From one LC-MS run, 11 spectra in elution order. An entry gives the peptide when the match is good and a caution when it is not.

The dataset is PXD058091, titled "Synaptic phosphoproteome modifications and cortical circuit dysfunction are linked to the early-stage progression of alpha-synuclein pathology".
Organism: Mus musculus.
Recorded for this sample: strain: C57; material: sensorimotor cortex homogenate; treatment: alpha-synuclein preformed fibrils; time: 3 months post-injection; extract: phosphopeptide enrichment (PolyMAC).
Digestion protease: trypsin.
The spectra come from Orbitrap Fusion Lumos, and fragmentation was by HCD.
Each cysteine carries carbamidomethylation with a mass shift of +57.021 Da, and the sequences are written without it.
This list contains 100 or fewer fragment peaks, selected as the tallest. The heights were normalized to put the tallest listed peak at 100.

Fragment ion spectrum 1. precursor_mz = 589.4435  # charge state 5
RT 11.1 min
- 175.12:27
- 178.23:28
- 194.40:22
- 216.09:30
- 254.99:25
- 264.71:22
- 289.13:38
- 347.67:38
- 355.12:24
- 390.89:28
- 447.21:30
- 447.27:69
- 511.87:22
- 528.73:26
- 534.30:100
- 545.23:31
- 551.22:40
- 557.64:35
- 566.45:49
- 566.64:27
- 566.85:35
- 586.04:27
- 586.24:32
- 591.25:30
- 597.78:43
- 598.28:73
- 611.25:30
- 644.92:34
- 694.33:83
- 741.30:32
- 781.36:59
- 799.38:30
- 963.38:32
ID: CKS[+79.9663]PTSDHVN[+0.9840]GHCTSPTSQSCSSGKR (confidence 75%) or CKS[+79.9663]PTSDHVNGHCTSPTSQSCSSGKR via the M+1 peak (confidence 10%)
A deamidated peptide is hard to tell from a heavier isotope of the unmodified one.
Peak assignments for the first candidate: 175.12: y1, 289.13: b2, 347.67: y6²⁺, 355.12: internal-GHC, 447.27: y4, 534.30: y5, 586.04: prec-NH3⁵⁺, 586.24: prec-NH3⁵⁺ M+1, 597.78: y11²⁺, 694.33: y6, 781.36: y7

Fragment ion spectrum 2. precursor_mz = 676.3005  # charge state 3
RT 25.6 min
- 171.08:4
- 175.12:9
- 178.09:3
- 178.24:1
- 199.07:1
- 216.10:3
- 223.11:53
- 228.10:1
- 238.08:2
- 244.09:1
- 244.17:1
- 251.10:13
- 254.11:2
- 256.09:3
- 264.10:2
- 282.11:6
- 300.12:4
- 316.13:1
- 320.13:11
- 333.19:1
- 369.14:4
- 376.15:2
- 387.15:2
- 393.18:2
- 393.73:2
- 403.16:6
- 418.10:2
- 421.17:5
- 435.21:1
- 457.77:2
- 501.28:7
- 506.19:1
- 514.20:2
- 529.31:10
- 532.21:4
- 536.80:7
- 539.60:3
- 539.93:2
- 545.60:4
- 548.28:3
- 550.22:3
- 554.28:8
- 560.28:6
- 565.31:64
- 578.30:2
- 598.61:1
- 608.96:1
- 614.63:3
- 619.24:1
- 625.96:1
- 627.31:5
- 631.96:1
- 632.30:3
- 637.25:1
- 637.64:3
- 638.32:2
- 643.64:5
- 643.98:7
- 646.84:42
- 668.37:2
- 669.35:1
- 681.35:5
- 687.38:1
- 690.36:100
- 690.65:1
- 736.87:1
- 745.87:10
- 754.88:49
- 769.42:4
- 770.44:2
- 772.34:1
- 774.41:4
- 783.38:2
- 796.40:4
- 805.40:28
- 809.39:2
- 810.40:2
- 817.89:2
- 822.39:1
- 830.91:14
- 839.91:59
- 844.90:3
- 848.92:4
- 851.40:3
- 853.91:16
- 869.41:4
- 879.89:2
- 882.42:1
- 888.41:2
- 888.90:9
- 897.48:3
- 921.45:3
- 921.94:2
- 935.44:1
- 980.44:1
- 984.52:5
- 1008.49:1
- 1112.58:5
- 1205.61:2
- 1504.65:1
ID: SYS[+79.9663]TESYGASQTRPVSAR (confidence 98%)
Residues the ladder does not order: S1-Y2, T12-R13, P14-V15, S16-A17
Peak assignments: 175.12: y1, 216.10: internal-SQ, 223.11: a2, 251.10: b2, 320.13: b3-H3PO4, 333.19: y3, 393.73: y7²⁺, 418.10: b3, 421.17: b4-H3PO4, 457.77: y8²⁺, 501.28: y9²⁺, 529.31: y5, 536.80: y10²⁺, 550.22: b5-H3PO4, 565.31: y11²⁺, 637.25: b6-H3PO4, 643.64: prec-H3PO4³⁺, 643.98: prec-H3PO4³⁺ M+1, 646.84: y12²⁺, 681.35: y13-H2O²⁺, 690.36: y13²⁺, 745.87: y14-H2O²⁺, 754.88: y14²⁺, 796.40: y15-H2O²⁺, 805.40: y15²⁺, 839.91: y16-H3PO4²⁺, 879.89: y16-H2O²⁺, 888.90: y16²⁺, 921.45: y17-H3PO4²⁺, 984.52: y9-NH3, 1112.58: y11-NH3

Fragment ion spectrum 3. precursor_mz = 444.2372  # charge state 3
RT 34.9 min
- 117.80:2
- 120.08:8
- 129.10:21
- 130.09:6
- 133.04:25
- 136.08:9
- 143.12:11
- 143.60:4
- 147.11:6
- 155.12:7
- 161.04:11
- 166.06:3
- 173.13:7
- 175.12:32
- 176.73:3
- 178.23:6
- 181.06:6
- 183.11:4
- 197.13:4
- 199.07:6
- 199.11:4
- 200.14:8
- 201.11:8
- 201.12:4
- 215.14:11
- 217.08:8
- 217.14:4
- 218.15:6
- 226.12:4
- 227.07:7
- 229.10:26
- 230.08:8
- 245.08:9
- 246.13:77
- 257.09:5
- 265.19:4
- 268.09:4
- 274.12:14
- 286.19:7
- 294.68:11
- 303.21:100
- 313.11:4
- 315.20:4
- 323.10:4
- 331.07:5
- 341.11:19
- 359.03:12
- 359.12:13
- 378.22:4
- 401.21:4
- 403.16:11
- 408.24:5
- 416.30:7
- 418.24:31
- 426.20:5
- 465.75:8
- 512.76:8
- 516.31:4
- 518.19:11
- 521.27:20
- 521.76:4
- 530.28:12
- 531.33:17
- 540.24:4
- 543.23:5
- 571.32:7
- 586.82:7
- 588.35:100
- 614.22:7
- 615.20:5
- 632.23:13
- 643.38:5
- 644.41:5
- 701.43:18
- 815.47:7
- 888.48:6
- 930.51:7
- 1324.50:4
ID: VPAS[+79.9663]PLPGLDRK via the M+1 peak (confidence 80%) or VPAS[+79.9663]PPLGLDRK via the M+1 peak (confidence 15%)
The peaks leave doubt about the order of one residue pair.
Peak assignments for the first candidate: 129.10: y1-H2O, 130.09: y1-NH3, 143.60: y2-NH3²⁺, 147.11: y1, 197.13: b2, 286.19: y2-NH3, 294.68: y5²⁺, 303.21: y2, 401.21: y3-NH3, 418.24: y3, 531.33: y4, 571.32: y5-NH3, 588.35: y5

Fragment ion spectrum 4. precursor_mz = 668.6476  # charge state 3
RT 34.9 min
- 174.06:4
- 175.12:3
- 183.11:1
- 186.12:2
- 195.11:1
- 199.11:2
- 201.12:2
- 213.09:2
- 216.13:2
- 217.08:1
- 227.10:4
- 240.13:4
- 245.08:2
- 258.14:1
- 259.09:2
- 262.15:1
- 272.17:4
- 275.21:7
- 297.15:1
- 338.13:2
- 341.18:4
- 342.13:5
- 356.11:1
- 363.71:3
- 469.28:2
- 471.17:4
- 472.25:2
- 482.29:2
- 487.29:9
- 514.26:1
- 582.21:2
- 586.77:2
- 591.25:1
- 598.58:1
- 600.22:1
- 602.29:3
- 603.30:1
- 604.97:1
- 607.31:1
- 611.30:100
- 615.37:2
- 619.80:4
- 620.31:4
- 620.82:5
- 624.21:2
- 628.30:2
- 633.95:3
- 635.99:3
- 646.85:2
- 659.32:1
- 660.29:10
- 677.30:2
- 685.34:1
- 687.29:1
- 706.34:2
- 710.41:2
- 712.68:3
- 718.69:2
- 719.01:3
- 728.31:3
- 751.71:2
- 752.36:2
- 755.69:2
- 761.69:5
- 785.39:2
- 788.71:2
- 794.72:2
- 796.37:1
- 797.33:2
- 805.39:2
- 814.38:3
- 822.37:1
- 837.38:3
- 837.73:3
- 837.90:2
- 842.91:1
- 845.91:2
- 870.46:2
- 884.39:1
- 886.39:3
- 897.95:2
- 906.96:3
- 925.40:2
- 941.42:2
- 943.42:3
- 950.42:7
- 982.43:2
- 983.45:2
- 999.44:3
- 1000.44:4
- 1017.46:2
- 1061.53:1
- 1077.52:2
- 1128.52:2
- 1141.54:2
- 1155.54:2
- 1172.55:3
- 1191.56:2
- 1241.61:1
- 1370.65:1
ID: CIDKIIGRCT[+79.9663]GTATNSR via the M+1 peak (confidence 25%)
Peak assignments: 175.12: y1, 262.15: y2, 687.29: y12²⁺, 706.34: y7, 728.31: b12²⁺, 814.38: b14²⁺

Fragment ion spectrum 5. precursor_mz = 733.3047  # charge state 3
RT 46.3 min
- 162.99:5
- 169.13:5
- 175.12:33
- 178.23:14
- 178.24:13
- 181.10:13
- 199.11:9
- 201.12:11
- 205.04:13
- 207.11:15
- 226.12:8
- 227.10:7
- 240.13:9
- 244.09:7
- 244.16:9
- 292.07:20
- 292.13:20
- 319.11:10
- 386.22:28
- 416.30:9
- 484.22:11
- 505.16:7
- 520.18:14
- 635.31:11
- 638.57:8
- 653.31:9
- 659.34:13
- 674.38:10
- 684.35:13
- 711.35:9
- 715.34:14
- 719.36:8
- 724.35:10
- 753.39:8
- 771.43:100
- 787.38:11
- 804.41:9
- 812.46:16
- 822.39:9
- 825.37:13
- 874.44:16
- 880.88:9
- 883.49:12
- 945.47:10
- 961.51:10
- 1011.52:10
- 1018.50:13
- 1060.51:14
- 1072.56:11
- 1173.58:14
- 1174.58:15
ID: SAYQDYDS[+79.9663]DSDVPEELKR via the M+1 peak (confidence 50%) or S[+79.9663]AYQDYDSDSDVPEELKR via the M+1 peak (confidence 15%) or SAYQDY[+79.9663]DSDSDVPEELKR via the M+1 peak (confidence 5%) or SAY[+79.9663]QDYDSDSDVPEELKR via the M+1 peak (confidence 5%)
The fragments leave the site open.
Peak assignments for the first candidate: 175.12: y1, 386.22: y6²⁺, 416.30: y3, 674.38: y5, 771.43: y6, 825.37: y14-H3PO4²⁺, 1072.56: y9

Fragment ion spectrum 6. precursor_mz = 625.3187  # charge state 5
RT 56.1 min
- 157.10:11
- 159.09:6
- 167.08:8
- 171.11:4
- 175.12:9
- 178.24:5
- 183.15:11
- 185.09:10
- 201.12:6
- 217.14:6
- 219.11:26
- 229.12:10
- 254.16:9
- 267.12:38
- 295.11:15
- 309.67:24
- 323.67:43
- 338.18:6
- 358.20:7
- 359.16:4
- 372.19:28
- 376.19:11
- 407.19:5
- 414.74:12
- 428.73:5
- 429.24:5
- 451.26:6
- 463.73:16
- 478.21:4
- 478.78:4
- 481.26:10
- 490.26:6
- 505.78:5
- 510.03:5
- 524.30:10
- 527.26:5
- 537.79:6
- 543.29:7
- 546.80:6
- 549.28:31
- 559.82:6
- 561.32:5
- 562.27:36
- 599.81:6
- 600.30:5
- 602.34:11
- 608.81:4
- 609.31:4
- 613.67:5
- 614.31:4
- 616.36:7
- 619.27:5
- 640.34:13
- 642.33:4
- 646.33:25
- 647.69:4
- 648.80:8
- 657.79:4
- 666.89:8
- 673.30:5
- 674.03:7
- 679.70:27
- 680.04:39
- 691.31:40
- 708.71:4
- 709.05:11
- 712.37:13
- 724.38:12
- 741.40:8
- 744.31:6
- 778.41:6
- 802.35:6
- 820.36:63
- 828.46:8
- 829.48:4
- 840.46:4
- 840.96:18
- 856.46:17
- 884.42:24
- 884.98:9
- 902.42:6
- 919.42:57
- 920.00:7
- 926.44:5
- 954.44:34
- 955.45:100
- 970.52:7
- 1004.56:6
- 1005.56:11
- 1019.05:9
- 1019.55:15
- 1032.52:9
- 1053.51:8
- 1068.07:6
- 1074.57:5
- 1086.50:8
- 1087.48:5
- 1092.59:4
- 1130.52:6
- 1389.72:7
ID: PGSVAHPPHVIPNS[+79.9663]PPSTPVPHSLPPSPSR (confidence 70%) or PGSVAHPPHVIPNSPPST[+79.9663]PVPHSLPPSPSR (confidence 5%)
The fragments leave the site open.
Peak assignments for the first candidate: 175.12: y1, 323.67: b7²⁺, 372.19: b8²⁺, 490.26: b10²⁺, 537.79: y10²⁺, 543.29: y5, 546.80: b11²⁺, 549.28: b6, 640.34: y6, 646.33: b7, 778.41: y15²⁺, 840.46: y8, 1074.57: y10, 1092.59: b11

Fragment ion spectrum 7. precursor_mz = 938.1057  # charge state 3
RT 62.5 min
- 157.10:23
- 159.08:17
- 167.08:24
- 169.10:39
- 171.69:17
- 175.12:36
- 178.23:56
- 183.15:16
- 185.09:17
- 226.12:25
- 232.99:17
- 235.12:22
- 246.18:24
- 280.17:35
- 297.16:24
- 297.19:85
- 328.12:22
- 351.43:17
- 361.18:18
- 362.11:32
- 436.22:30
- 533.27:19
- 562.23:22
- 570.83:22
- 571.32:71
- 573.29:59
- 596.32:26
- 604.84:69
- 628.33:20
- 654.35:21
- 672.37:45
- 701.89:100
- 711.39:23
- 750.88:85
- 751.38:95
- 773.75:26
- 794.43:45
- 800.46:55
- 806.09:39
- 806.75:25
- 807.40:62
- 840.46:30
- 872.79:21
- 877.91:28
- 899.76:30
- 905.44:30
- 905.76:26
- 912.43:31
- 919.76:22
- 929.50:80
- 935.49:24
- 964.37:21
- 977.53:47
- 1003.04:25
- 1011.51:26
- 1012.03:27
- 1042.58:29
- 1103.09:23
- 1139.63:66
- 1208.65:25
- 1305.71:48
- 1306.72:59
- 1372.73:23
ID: LSPAKS[+79.9663]PSLS[+79.9663]PSPPS[+79.9663]PIEKTPLGER (confidence 20%) or LSPAKS[+79.9663]PSLSPS[+79.9663]PPS[+79.9663]PIEKTPLGER (confidence 15%) or LS[+79.9663]PAKS[+79.9663]PSLSPSPPS[+79.9663]PIEKTPLGER (confidence 10%) or LS[+79.9663]PAKSPSLS[+79.9663]PSPPS[+79.9663]PIEKTPLGER (confidence 10%)
The fragments leave the site open.
Peak assignments for the first candidate: 175.12: y1, 280.17: b3-H2O, 297.19: internal-PAK, 361.18: y3, 362.11: internal-PPS[+79.9663], 562.23: internal-PSLS[+79.9663]P, 571.32: y5, 604.84: y11-H3PO4²⁺, 654.35: y6-H2O, 672.37: y6, 701.89: y13-H3PO4²⁺, 750.88: y13²⁺, 751.38: y13²⁺ M+1, 800.46: y7, 905.44: prec-H3PO4³⁺, 929.50: y8, 1042.58: y9, 1139.63: y10, 1208.65: y11-H3PO4, 1305.71: y12-H3PO4, 1306.72: y12-H3PO4 M+1

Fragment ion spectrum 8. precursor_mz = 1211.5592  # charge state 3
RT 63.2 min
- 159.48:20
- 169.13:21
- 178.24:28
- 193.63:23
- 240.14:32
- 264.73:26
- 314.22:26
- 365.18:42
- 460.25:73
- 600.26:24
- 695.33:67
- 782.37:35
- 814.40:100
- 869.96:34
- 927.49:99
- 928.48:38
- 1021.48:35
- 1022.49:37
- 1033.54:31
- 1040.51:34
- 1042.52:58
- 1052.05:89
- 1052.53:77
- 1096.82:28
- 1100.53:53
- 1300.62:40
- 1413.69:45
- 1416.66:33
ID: EKSPPDQSAVPNT[+79.9663]PPST[+79.9663]PVKLEEDLPQEPTSR via the M+2 peak (confidence 25%) or EKSPPDQSAVPNT[+79.9663]PPS[+79.9663]TPVKLEEDLPQEPTSR via the M+2 peak (confidence 15%) or EKSPPDQS[+79.9663]AVPNTPPST[+79.9663]PVKLEEDLPQEPTSR via the M+2 peak (confidence 15%) or EKSPPDQS[+79.9663]AVPNTPPS[+79.9663]TPVKLEEDLPQEPTSR via the M+2 peak (confidence 10%)
The fragments leave the site open.
Peak assignments for the first candidate: 240.14: b2-H2O, 460.25: y4, 782.37: b7, 814.40: y7, 927.49: y8, 1021.48: b10-H2O, 1022.49: b10-NH3, 1042.52: y9, 1100.53: y19²⁺, 1300.62: y11, 1413.69: y12, 1416.66: y25-NH3²⁺

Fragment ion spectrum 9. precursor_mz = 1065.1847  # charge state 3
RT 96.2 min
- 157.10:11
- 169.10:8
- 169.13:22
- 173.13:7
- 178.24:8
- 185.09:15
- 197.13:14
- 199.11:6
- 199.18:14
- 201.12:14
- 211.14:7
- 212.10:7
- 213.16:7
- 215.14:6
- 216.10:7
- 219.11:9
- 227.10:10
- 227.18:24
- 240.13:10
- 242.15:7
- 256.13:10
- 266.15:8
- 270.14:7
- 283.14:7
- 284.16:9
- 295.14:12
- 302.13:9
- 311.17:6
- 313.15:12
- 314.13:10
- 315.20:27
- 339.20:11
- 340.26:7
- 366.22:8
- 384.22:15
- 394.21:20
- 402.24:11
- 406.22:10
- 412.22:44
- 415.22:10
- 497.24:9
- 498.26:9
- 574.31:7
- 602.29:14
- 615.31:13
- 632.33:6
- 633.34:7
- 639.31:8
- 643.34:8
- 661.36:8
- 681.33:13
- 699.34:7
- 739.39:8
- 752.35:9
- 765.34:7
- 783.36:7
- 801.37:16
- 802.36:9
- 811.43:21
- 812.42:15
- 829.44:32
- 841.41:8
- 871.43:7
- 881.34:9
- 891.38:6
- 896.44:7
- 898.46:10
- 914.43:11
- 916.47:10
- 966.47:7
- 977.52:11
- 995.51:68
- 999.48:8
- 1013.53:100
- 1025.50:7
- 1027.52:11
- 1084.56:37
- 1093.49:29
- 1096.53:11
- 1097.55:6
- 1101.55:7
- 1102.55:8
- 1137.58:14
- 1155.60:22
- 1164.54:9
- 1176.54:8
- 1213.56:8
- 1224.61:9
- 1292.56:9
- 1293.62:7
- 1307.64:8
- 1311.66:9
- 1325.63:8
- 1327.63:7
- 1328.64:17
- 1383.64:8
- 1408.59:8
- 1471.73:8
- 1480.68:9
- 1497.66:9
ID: GASPVPESS[+79.9663]LTADLLSVDAFAAPSPASTASPAK via the M+1 peak (confidence 30%) or GASPVPES[+79.9663]SLTADLLSVDAFAAPSPASTASPAK via the M+1 peak (confidence 25%) or GASPVPESSLTADLLS[+79.9663]VDAFAAPSPASTASPAK via the M+1 peak (confidence 15%) or GASPVPESSLT[+79.9663]ADLLSVDAFAAPSPASTASPAK via the M+1 peak (confidence 10%)
The fragments leave the site open.
Peak assignments for the first candidate: 157.10: internal-SP-CO, 169.10: internal-AP, 169.13: internal-PV-CO, 185.09: internal-SP, 197.13: internal-PV, 199.11: internal-PE-CO, 199.18: internal-LL-CO, 201.12: y2-NH3, 215.14: internal-LT, 216.10: b3, 219.11: internal-AF, 227.10: internal-PE, 227.18: internal-LL, 240.13: internal-AAP, 256.13: internal-ASP, 266.15: internal-SPV-H2O, 284.16: internal-SPV, 295.14: b4-H2O, 302.13: internal-SVD, 313.15: b4, 314.13: internal-PES, 315.20: y3, 384.22: y4-H2O, 394.21: b5-H2O, 402.24: y4, 406.22: y9-H2O²⁺, 412.22: b5, 415.22: y9²⁺, 498.26: y11-H2O²⁺, 574.31: y6, 643.34: y7-H2O, 661.36: y7, 811.43: y9-H2O, 812.42: y9-NH3, 829.44: y9, 898.46: y10-H2O, 916.47: y10, 995.51: y11-H2O, 1013.53: y11, 1084.56: y12, 1137.58: y13-H2O, 1155.60: y13, 1292.56: b13, 1307.64: b14-H3PO4, 1471.73: y16-NH3

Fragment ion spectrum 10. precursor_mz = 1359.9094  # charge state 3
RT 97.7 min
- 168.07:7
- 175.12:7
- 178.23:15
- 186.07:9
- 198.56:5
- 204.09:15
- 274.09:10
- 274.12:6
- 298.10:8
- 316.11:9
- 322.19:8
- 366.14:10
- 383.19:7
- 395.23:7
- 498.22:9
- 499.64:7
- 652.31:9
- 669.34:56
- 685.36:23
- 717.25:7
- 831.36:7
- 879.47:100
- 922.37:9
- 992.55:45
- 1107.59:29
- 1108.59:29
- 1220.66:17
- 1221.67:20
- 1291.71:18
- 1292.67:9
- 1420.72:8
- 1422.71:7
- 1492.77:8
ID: EADLSDQYEAACESACSEAESTT[+79.9663]AEALDLPLPSYFR via the M+1 peak (confidence 15%) or EADLSDQYEAACESACSEAES[+79.9663]TTAEALDLPLPSYFR via the M+1 peak (confidence 15%) or EADLSDQYEAACES[+79.9663]ACSEAESTTAEALDLPLPSYFR via the M+1 peak (confidence 10%) or EADLSDQYEAACESACS[+79.9663]EAESTTAEALDLPLPSYFR via the M+1 peak (confidence 10%)
The fragments leave the site open.
Peak assignments for the first candidate: 175.12: y1, 298.10: b3-H2O, 316.11: b3, 322.19: y2, 383.19: y6-NH3²⁺, 395.23: internal-PLPS, 498.22: b5-H2O, 652.31: y5-NH3, 669.34: y5, 879.47: y7, 922.37: b8, 992.55: y8, 1107.59: y9, 1108.59: y9 M+1, 1220.66: y10, 1221.67: y10 M+1, 1291.71: y11

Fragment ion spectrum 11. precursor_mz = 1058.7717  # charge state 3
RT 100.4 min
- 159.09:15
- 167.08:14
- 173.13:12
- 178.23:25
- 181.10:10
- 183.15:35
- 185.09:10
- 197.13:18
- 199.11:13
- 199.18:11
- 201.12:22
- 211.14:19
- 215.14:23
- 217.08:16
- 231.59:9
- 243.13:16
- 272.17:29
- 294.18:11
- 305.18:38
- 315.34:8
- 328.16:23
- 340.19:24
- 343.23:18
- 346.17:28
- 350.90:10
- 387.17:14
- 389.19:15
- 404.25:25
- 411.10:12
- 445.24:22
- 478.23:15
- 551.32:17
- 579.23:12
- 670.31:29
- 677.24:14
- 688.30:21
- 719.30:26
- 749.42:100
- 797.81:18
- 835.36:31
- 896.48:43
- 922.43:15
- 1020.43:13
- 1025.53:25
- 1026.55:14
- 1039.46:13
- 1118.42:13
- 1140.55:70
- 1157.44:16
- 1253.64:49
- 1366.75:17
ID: MKES[+79.9663]ETFSDS[+79.9663]S[+79.9663]PIEIIDEFPTFVSAK (confidence 25%) or MKESET[+79.9663]FSDS[+79.9663]S[+79.9663]PIEIIDEFPTFVSAK (confidence 15%) or MKES[+79.9663]ETFS[+79.9663]DSS[+79.9663]PIEIIDEFPTFVSAK (confidence 15%) or MKESET[+79.9663]FS[+79.9663]DSS[+79.9663]PIEIIDEFPTFVSAK (confidence 15%)
The fragments leave the site open.
Peak assignments for the first candidate: 181.10: internal-PT-H2O, 183.15: internal-PI-CO, 199.11: internal-PT, 201.12: y2-NH3, 211.14: internal-PI, 215.14: internal-IE-CO, 243.13: internal-IE, 305.18: y3, 328.16: internal-FPT-H2O, 340.19: internal-PIE, 346.17: internal-FPT, 389.19: b3, 404.25: y4, 445.24: internal-PTFV, 551.32: y5, 688.30: b6-H3PO4, 749.42: y7, 835.36: b7-H3PO4, 896.48: y8, 1020.43: y17²⁺, 1025.53: y9, 1140.55: y10, 1253.64: y11, 1366.75: y12